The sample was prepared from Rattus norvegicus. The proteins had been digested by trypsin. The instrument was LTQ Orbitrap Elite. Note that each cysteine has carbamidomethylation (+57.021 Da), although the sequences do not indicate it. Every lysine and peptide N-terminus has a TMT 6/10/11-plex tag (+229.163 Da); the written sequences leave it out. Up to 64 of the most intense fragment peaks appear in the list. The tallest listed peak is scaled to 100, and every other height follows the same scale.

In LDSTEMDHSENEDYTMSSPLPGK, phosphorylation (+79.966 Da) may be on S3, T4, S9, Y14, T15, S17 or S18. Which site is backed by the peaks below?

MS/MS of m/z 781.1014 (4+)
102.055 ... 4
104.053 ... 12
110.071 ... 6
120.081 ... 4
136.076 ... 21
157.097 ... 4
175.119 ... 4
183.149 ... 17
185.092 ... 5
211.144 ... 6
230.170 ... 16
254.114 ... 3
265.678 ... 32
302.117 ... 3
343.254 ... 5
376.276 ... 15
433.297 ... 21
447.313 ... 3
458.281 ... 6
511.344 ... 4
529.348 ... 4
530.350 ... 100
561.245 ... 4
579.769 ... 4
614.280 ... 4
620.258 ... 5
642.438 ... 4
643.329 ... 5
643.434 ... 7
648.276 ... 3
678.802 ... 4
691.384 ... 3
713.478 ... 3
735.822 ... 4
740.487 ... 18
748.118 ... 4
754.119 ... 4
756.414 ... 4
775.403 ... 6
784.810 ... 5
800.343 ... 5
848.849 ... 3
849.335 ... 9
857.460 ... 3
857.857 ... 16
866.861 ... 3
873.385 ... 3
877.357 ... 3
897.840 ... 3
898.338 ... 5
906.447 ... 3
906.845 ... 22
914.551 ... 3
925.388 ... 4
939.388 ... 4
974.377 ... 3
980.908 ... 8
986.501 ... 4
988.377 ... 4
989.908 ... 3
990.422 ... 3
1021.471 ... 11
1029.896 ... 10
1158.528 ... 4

Agreement with b5 at 775.403, b7 at 1021.471 and b8 at 1158.528 is found for S9 but not for T4. There is a fit between b11^2+ at 784.810, b12^2+ at 849.335 and b13^2+ at 906.845 and S9, and none between b11^2+ at 784.810, b12^2+ at 849.335 and b13^2+ at 906.845 and Y14. For b5 at 775.403, b7 at 1021.471 and b8 at 1158.528, S9 gives a match and placement on S3 gives none. Localized to S9: LDSTEMDHS[+79.9663]ENEDYTMSSPLPGK.

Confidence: high, 99%
Peak assignments:
| m/z | ion |
|---|---|
| 530.350 | y3 |
| 265.678 | y3^2+ |
| 906.845 | b13^2+ |
| 433.297 | y2 |
| 136.076 | imm(Y) |
| 740.487 | y5 |
| 183.149 | int. PL-CO |
| 857.857 | b13-H3PO4^2+ |
| 230.170 | whole tag |
| 376.276 | y1 |
| 104.053 | imm(M) |
| 1021.471 | b7 |
| 1029.896 | b15-H2O^2+ |
| 849.335 | b12^2+ |
| 643.434 | y4 |
| 458.281 | b2 |
| 110.071 | imm(H) |
| 211.144 | int. PL |
| 775.403 | b5 |
| 185.092 | int. SP |
| 784.810 | b11^2+ |
| 898.338 | b13-NH3^2+ |
| 800.343 | b12-H3PO4^2+ |
| 343.254 | b1 |
| 988.377 | b14^2+ |
| 678.802 | b10-H3PO4^2+ |
| 157.097 | int. SP-CO |
| 939.388 | b14-H3PO4^2+ |
| 102.055 | imm(E) |
| 1158.528 | b8 |
| 614.280 | b9-H3PO4^2+ |
| 735.822 | b11-H3PO4^2+ |
| 579.769 | b8^2+ |
| 906.447 | b6 |
| 897.840 | b13-H2O^2+ |
| 989.908 | b15-H3PO4^2+ |
| 914.551 | y7 |